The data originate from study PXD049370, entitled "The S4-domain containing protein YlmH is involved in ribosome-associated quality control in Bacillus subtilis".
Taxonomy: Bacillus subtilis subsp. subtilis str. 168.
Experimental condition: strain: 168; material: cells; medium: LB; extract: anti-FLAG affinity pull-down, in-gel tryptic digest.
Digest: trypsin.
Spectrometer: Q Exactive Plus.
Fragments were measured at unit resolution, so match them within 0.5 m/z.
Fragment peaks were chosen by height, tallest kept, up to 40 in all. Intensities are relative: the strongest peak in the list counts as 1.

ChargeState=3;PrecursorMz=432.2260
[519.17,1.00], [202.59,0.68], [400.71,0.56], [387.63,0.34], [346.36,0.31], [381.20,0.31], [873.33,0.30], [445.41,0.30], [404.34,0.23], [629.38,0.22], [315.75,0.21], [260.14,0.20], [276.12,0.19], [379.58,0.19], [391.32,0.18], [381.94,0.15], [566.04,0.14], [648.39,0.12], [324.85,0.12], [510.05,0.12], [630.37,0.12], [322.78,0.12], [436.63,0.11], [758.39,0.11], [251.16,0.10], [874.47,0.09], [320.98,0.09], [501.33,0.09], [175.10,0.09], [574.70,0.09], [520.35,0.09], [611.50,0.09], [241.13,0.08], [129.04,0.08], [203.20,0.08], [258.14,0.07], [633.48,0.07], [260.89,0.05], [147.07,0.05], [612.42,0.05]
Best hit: EEFKIEDTRK (confident, 99%)
Mods: none | Theoretical neutral mass: 1293.6565 Da | Precursor error: -0.2 ppm | Intensity explained: 54% | Cleavages seen: 7 of 9 | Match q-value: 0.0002 | Protein match: Chemotaxis protein CheA (cheA, P29072) | Residues: 596-605 | Observed mass: 1293.656 Da | Order not shown by the fragments: T8-R9
Peak assignments: y1 (147.07) | y3^2 (202.59) | b2-H2O (241.13) | y4^2 (260.14) | y8^3 (346.36) | y6^2 (381.20) | y3 (404.34) | y7^2 (445.41) | y4-H2O (501.33) | y8-H2O^2 (510.05) | y4 or y8^2 (519.17) | b9-H2O^2 (566.04) | b5-H2O (629.38) | b5-H2O isotope (630.37) | y5 (648.39) | b6-H2O (758.39)